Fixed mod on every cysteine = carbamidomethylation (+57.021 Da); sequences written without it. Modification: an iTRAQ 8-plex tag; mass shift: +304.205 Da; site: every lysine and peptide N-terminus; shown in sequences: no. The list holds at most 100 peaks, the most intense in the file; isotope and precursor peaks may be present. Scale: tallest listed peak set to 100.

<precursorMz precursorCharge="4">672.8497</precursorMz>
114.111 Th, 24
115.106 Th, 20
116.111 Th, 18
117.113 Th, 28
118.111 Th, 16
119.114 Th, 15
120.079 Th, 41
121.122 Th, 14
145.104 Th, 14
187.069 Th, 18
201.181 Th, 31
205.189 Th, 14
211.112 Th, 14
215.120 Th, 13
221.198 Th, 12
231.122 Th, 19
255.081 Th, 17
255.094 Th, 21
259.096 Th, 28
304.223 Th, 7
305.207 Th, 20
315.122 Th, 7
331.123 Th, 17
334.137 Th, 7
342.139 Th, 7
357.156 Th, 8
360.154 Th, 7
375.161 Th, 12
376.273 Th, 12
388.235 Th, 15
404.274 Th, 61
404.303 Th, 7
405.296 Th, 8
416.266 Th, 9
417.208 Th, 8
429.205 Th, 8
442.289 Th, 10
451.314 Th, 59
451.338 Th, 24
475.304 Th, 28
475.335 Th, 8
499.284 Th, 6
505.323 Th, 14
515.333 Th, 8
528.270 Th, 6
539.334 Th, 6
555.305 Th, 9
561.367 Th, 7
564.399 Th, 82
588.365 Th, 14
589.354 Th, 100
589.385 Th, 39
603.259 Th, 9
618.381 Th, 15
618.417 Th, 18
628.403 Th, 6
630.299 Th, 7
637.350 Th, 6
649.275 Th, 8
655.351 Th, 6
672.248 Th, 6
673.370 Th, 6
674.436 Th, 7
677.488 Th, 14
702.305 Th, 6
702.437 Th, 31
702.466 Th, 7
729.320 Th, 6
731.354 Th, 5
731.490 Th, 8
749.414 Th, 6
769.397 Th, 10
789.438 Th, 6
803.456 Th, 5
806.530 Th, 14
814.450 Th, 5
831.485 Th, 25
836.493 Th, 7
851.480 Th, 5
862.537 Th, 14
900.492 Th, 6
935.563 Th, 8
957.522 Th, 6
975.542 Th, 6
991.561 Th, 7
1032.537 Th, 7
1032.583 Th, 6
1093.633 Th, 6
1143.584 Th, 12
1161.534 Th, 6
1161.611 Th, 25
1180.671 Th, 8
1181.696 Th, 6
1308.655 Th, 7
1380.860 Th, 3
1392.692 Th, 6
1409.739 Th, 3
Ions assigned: 451.314 [y1 +K], 564.399 [y2 +I], 677.488 [y3 +I], 806.530 [y4 +E], 935.563 [y5 +E], 1093.633 [y7 +SA], 1180.671 [y8 +S], 404.274 [b1 +V], 475.304 [b2 +A], 589.354 [b3 +N], 702.437 [b4 +I], 831.485 [b5 +E], 975.542 [b7 +SG], 1032.583 [b8 +G], 1161.611 [b9 +E], 1308.655 [b10 +F], 1409.739 [b11 +T], 814.450 [b5-NH3], 900.492 [b6-H2O], 957.522 [b7-H2O], 1143.584 [b9-H2O], 1392.692 [b11-NH3], 376.273 [a1], 561.367 [a3], 187.069 [internal-GE], 259.096 [internal-EE], 331.123 [internal-ESGG], 334.137 [internal-GEF], 305.207 [tag ion], 114.111 [tag reporter], 115.106 [tag reporter], 116.111 [tag reporter], 117.113 [tag reporter], 118.111 [tag reporter], 119.114 [tag reporter], 121.122 [tag reporter]
Putative peptide: VANIESGGEFTVSSAEEIIK (almost certain)
PTMs: only the fixed ones
Elemental formula: C104[13C]14H194N28[15N]2O40
Calculated monoisotopic mass: 2687.4479 Da
Precursor error: -29.1 ppm
Share of listed intensity explained: 54%
Observed mass: 2687.370 Da
Residues the ladder does not order: S6-G7, S14-A15

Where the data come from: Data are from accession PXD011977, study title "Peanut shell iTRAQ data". The sample originates from Arachis hypogaea. The sample: run type: fraction series; material: shell; extract: high-pH reversed-phase peptide fraction; itraq channels: mixed treatment conditions. Protease used: trypsin. Tandem mass spectra were obtained on TripleTOF 5600.